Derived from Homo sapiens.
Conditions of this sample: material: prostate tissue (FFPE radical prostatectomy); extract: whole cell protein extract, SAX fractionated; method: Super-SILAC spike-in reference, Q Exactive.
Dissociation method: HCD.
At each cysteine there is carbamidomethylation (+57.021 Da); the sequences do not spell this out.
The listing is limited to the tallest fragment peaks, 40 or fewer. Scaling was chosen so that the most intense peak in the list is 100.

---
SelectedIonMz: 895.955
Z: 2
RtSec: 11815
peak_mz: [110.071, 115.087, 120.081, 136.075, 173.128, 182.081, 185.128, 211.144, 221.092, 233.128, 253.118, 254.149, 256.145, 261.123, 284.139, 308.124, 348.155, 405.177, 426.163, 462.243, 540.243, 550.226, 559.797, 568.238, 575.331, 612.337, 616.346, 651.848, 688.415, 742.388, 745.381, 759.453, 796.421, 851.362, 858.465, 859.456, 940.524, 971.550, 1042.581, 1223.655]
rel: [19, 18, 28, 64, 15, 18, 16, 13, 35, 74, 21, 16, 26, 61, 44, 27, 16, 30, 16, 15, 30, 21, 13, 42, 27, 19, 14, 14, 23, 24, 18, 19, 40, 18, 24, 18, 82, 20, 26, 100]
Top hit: YGSPYPWPLNHILAY (near certain)
Mods: none; Calculated mass: 1789.8828 Da; Explained intensity: 77%; Backbone bonds with an ion: 8 of 14
Fragment matches: 110.071 is H immonium; 136.075 is Y immonium; 182.081 is y1; 185.128 is internal-LA; 211.144 is internal-PL; 221.092 is b2; 233.128 is internal-PY-CO; 253.118 is y2; 256.145 is internal-PW-CO; 261.123 is internal-PY; 284.139 is internal-PW; 308.124 is b3; 348.155 is internal-SPY; 405.177 is b4; 462.243 is internal-PLNH; 540.243 is a5; 550.226 is b5-H2O; 568.238 is b5; 575.331 is internal-PLNHI; 612.337 is y10²⁺; 616.346 is y5; 688.415 is internal-PLNHIL; 742.388 is y12²⁺; 745.381 is internal-PWPLNH; 851.362 is b7; 940.524 is y8; 1223.655 is y10